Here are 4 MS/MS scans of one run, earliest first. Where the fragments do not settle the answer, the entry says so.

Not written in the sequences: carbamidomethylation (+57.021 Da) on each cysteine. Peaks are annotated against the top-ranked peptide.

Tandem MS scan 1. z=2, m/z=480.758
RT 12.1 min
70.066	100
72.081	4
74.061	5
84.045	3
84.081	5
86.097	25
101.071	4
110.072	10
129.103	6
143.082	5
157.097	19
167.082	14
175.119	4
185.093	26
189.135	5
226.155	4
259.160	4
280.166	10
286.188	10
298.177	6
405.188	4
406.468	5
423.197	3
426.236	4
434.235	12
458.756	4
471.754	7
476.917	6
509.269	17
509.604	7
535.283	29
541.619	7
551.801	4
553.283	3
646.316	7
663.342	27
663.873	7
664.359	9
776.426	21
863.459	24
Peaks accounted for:
mz,ion
70.066,imm(P)
535.283,y(5)
663.342,y(6)
185.093,internal-SP
86.097,imm(L/I)
157.097,internal-SP-CO
509.269,b(5)-H2O
167.082,internal-SP-H2O
434.235,y(4)
280.166,b(3)-H2O
646.316,y(6)-NH3
471.754,precursor-H2O++
298.177,b(3)
74.061,imm(T)
426.236,b(4)
175.119,y(1)
101.071,imm(Q)
84.045,imm(Q-NH3)
Possible sequences:
1. LSPQTGTTR (likely)

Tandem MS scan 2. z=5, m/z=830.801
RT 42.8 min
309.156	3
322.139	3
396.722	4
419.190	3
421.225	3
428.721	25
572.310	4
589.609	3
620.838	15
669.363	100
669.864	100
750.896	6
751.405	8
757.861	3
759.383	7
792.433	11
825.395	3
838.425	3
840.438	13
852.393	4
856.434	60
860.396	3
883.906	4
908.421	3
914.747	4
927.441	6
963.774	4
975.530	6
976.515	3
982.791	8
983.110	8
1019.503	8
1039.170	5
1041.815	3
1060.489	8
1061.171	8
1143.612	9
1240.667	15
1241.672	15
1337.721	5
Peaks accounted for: no ion series assigned
Possible sequences: unknown

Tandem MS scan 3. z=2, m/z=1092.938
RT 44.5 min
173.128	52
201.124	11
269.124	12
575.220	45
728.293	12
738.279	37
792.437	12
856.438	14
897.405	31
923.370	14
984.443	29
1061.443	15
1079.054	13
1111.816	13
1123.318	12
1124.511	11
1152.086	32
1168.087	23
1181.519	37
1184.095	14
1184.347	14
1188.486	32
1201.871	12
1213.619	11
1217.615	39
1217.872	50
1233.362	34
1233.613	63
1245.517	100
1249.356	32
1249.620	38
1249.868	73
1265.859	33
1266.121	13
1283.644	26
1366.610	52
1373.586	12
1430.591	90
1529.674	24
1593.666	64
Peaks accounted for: no ion series assigned
Possible sequences: none found

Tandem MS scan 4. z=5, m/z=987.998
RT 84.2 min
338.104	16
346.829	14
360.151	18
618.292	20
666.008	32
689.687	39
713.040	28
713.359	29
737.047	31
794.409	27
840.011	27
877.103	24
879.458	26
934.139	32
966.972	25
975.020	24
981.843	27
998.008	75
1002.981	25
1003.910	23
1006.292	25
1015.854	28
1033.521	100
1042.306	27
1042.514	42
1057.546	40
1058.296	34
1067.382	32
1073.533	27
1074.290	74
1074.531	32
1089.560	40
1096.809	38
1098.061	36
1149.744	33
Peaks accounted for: no ion series assigned
Possible sequences: not identified

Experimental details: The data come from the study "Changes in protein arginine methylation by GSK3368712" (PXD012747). The origin of the sample is Homo sapiens. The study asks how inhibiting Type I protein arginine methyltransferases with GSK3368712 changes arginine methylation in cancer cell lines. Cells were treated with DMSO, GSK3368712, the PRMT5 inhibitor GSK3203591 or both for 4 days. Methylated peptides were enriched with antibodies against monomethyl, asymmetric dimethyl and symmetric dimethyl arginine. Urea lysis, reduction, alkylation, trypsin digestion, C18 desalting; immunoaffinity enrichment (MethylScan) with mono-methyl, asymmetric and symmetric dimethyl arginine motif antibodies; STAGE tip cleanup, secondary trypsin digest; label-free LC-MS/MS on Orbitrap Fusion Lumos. The sample was digested using trypsin. Ions fragmented via HCD.